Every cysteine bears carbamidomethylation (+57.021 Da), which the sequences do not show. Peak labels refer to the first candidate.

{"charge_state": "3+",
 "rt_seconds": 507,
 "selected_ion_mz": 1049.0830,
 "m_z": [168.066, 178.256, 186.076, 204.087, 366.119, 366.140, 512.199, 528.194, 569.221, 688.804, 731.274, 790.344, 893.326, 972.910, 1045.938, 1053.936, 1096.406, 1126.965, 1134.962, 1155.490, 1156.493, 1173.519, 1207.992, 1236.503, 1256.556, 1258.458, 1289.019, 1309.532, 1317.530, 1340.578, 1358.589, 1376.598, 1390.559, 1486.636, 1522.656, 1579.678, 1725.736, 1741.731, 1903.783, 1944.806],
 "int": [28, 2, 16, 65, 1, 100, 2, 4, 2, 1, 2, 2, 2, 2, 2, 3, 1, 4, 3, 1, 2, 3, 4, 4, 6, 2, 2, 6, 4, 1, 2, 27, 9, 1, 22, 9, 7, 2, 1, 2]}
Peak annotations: no ion series assigned
Sequence: none found

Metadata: Material from Homo sapiens was analysed. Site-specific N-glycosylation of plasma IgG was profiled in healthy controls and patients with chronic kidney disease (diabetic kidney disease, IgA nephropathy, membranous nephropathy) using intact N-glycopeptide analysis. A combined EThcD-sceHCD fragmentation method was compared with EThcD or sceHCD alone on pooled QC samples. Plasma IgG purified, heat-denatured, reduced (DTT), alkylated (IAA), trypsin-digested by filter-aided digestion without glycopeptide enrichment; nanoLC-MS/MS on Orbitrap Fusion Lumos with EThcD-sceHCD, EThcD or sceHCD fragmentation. The peptides result from digestion with trypsin. Instrument: Orbitrap Fusion Lumos (fragmentation by HCD).